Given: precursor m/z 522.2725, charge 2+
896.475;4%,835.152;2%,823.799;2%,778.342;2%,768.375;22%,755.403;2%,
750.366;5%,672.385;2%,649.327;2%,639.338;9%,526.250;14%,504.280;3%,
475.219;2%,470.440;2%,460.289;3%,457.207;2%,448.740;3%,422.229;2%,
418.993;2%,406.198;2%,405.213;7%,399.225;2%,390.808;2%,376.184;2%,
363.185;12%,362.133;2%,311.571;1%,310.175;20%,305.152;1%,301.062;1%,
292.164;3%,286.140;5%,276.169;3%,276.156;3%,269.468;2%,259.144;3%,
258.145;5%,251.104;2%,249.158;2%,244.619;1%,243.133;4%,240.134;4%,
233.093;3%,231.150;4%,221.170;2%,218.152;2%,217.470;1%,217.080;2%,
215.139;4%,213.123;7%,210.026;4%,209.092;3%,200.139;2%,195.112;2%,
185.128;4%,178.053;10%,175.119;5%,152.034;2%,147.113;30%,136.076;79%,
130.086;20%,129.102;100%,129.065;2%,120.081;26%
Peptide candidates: {"FKEIYSEK": "secure"}
Mods: none
Monoisotopic mass: 1042.5335 Da
Mass error: -2.9 ppm
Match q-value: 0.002
Precursor neutral mass: 1042.530 Da
Stretches of unproven order: none
Fragment ions: 129.102 y1-H2O | 136.076 immonium Y | 147.113 y1 | 120.081 immonium F | 768.375 y6 | 130.086 y1-NH3 | 526.250 y4 | 363.185 y3 | 639.338 y5 | 405.213 b3 | 258.145 y2-H2O | 750.366 y6-H2O | 896.475 y7 | 215.139 internal EI-CO | 243.133 internal EI | 276.169 b2 | 276.156 y2 | 259.144 b2-NH3 | 233.093 internal YS-H2O | 448.740 y7++ | 376.184 b6-NH3++ | 406.198 internal EIY | 217.080 internal SE | 251.104 internal YS

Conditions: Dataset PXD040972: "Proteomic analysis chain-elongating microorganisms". A chain-elongating enrichment culture dominated by Clostridium kluyveri was grown in batch bioreactors with ethanol as the only substrate (or with added acetate or butyrate) to test whether the catabolic stoichiometry shifts, for example to direct ethanol-to-hexanoate conversion. Whole-cell shotgun proteomics compared biomass from the inoculum with samples taken at the start of later metabolic phases of the ethanol-only batch, each injected in technical replicate. Experimental condition: organism: Clostridium kluyveri-dominated enrichment culture; material: cell pellet; medium: mineral medium. Digestion protease: trypsin. MS instrument: Q Exactive | fragmentation: HCD.